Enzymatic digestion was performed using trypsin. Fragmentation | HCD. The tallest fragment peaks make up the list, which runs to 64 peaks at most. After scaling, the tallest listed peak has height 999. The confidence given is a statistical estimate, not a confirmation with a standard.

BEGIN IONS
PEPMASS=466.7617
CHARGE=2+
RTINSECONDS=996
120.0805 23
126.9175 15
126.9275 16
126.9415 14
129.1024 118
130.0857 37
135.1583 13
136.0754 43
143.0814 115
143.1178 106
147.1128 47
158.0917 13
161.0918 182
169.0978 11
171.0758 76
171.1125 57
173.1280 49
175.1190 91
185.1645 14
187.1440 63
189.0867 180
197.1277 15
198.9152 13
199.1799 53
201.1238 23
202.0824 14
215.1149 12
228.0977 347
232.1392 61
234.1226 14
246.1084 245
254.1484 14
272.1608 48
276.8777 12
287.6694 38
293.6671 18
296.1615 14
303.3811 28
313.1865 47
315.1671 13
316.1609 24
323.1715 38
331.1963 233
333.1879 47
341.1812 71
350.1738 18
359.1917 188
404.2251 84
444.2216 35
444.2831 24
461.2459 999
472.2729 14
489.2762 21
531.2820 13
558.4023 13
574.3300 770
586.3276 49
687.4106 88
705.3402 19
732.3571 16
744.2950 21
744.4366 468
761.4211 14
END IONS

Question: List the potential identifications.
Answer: STGLIGATGR
Match confidence: confident, 99%

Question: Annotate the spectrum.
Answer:
- internal-GL-CO, 143.1178
- y1-NH3, 158.0917
- a2, 161.0918
- b2-H2O, 171.0758
- internal-GL, 171.1125
- y1, 175.1190
- b2, 189.0867
- y2-NH3, 215.1149
- b3-H2O, 228.0977
- y2, 232.1392
- b3, 246.1084
- internal-TGL-H2O, 254.1484
- internal-TGL, 272.1608
- y6++, 287.6694
- y3-NH3, 316.1609
- a4, 331.1963
- y3, 333.1879
- b4-H2O, 341.1812
- b4, 359.1917
- y4, 404.2251
- y5-NH3, 444.2216
- a5, 444.2831
- y5, 461.2459
- b5, 472.2729
- y6, 574.3300
- y7, 687.4106
- y8, 744.4366

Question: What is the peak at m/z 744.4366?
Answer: The ion y8 gives the peak at m/z 744.4366; it corresponds to the last 8 residues (GLIGATGR), charge 1+.